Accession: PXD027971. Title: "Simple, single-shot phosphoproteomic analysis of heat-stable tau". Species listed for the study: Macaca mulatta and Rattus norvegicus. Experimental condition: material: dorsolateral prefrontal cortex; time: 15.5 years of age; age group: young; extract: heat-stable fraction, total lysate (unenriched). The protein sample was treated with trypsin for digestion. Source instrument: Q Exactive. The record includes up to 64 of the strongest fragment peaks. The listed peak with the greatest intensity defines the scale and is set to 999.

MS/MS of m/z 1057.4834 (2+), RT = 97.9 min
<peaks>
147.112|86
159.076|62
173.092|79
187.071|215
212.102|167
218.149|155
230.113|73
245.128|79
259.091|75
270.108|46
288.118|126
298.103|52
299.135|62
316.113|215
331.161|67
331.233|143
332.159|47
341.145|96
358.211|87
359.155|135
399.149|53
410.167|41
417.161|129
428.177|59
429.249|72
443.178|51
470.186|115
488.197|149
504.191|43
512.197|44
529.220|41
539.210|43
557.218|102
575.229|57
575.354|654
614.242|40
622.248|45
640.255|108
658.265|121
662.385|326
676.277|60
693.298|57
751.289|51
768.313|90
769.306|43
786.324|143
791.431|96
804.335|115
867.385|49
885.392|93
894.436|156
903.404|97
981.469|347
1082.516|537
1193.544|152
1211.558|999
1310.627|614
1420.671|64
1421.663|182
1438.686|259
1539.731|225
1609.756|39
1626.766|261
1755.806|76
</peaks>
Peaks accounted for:
147.112 y1+ +K
218.149 y2+ +A
331.233 y3+ +L
575.354 y5+ +PF
662.385 y6+ +S
791.431 y7+ +E
894.436 y8+ +C
981.469 y9+ +S
1082.516 y10+ +T
1211.558 y11+ +E
1310.627 y12+ +V
1438.686 y13+ +Q
1539.731 y14+ +T
1626.766 y15+ +S
1755.806 y16+ +E
173.092 b2+ +AT
230.113 b3+ +G
359.155 b4+ +E
488.197 b5+ +E
575.229 b6+ +S
676.277 b7+ +T
804.335 b8+ +Q
903.404 b9+ +V
1193.544 y11-H2O+
1420.671 y13-H2O+
1421.663 y13-NH3+
212.102 b3-H2O+
341.145 b4-H2O+
470.186 b5-H2O+
557.218 b6-H2O+
658.265 b7-H2O+
786.324 b8-H2O+
885.392 b9-H2O+
331.161 a4+
159.076 internal-TG
187.071 internal-GE
245.128 internal-PF
259.091 internal-EE
270.108 internal-TGE-H2O
288.118 internal-TGE
298.103 internal-GEE-H2O
316.113 internal-GEE
332.159 internal-SPF
358.211 internal-PFL
417.161 internal-TGEE
429.249 internal-PFLA
Candidates, best first:
#1 ATGEESTQVETSCESPFLAK - 99%
Molecular formula: C88H140N22O36S
Mass error: +0.1 ppm
Share of listed intensity explained: 90%
Bonds covered: 17 of 19
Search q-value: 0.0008
Precursor neutral mass: 2112.952 Da
Order taken from the database: A1-T2, P16-F17